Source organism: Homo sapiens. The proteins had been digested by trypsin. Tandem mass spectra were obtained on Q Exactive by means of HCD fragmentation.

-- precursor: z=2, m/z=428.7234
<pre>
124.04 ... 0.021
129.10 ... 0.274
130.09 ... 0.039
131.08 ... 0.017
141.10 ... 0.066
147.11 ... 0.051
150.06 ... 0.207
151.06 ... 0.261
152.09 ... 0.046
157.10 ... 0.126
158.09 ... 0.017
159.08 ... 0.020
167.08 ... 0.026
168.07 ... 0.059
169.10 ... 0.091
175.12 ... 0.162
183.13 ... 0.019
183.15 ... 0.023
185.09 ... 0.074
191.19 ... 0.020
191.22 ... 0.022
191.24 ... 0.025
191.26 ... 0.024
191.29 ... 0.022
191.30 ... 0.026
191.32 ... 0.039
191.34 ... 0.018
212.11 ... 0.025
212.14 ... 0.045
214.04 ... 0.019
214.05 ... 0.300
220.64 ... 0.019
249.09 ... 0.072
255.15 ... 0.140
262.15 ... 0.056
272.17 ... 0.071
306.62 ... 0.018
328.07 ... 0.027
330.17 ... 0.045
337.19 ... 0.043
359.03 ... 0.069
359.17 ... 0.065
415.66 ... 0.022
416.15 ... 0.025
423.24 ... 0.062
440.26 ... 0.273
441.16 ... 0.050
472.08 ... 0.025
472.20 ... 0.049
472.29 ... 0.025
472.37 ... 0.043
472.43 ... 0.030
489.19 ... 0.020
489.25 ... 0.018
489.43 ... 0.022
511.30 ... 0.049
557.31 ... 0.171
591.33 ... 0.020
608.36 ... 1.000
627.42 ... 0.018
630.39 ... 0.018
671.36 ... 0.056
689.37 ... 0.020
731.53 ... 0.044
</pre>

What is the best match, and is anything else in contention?
TM[Oxidation]PAPAPR, probability 0.99

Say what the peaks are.
158.09 [y1-NH3], 175.12 [y1], 185.09 [b2-CH4SO], 220.64 [y4^2+], 249.09 [b2], 255.15 [y2-NH3], 272.17 [y2], 337.19 [internal-PAPA], 423.24 [y4-NH3], 440.26 [y4], 511.30 [y5], 591.33 [y6-NH3], 608.36 [y6]

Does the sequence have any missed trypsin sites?
None present.